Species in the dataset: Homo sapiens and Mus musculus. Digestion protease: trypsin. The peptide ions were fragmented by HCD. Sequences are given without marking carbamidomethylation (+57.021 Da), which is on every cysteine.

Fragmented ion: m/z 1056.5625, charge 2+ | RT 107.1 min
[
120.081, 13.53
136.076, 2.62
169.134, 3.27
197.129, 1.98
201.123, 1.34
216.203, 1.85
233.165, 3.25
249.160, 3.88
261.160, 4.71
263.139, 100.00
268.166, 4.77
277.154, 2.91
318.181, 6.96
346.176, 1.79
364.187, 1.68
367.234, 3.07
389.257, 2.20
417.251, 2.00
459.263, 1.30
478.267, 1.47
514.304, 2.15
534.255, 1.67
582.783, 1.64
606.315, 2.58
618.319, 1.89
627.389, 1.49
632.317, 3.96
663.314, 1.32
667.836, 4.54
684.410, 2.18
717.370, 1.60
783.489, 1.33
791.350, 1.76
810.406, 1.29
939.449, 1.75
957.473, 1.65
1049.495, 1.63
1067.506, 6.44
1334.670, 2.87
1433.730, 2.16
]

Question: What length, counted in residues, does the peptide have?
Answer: 19 residues long.

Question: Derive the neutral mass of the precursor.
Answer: 2111.110 Da, where the mass equals 2 times (m/z − 1.00728).

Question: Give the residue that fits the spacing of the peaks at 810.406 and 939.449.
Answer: The difference is 129.043, which corresponds to glutamate (E), residue mass 129.043.

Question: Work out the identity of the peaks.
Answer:
  120.08 imm(F)
  136.08 imm(Y)
  169.13 internal PV-CO
  197.13 internal PV
  201.12 internal IS
  233.17 internal FL-CO
  249.16 a2+
  261.16 internal FL
  263.14 y2+
  268.17 internal PVA
  277.15 b2+
  318.18 internal AVF
  346.18 b3-H2O+
  364.19 b3+
  367.23 internal PVAV
  417.25 internal VAVF
  459.26 b4-H2O+
  514.30 internal PVAVF
  606.32 b5+
  627.39 internal PVAVFL
  810.41 b7+
  939.45 b8+
  1049.50 b9-H2O+
  1067.51 b9+
  1334.67 b12+
  1433.73 b13+

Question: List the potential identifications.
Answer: YISLEGFEQPVAVFLGVPF
Estimated confidence: 99%
Next best: nothing close

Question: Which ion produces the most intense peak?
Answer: m/z 263.139 is due to y2+, that is, the last 2 residues (PF), charge 1+.

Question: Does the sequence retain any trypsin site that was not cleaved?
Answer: There are none.

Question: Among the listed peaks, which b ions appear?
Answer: b2, b3, b5, b7, b8, b9, b12 and b13.